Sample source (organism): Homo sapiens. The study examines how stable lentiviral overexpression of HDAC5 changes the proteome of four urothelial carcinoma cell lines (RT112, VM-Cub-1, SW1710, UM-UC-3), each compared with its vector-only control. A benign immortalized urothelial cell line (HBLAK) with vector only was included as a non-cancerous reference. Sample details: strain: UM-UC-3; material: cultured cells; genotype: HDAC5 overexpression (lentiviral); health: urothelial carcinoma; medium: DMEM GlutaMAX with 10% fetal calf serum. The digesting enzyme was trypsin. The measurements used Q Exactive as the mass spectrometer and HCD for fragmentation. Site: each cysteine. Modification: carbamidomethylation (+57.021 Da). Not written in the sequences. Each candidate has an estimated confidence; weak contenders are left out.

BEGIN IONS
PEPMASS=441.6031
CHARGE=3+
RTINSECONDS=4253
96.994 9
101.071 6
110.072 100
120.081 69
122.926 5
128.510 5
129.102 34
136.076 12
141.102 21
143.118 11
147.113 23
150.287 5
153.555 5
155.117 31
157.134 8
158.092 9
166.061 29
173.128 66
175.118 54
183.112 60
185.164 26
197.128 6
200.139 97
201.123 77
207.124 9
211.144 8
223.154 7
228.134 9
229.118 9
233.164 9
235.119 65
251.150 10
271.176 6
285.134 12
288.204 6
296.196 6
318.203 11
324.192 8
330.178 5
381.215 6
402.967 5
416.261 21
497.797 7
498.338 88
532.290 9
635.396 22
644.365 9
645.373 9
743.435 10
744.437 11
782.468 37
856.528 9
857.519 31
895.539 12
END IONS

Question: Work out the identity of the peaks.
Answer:
- 175.118: y1
- 288.204: y2
- 498.338: y4
- 635.396: y5
- 318.203: y5++
- 782.468: y6
- 895.539: y7
- 228.134: b2
- 158.092: y1-NH3
- 271.176: y2-NH3
- 200.139: a2
- 173.128: internal-TV-CO
- 183.112: internal-TV-H2O
- 201.123: internal-TV
- 207.124: internal-HP-CO
- 211.144: internal-PL
- 235.119: internal-HP
- 285.134: internal-FH
- 110.072: imm(H)
- 120.081: imm(F)

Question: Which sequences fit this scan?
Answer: NITVIFHPLLR
Estimated confidence: 99%

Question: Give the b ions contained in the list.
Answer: b2.

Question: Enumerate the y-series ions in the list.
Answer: y1, y2, y4, y5, y6 and y7.

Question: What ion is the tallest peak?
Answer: The signal at m/z 110.072 corresponds to imm(H), namely the immonium ion of histidine.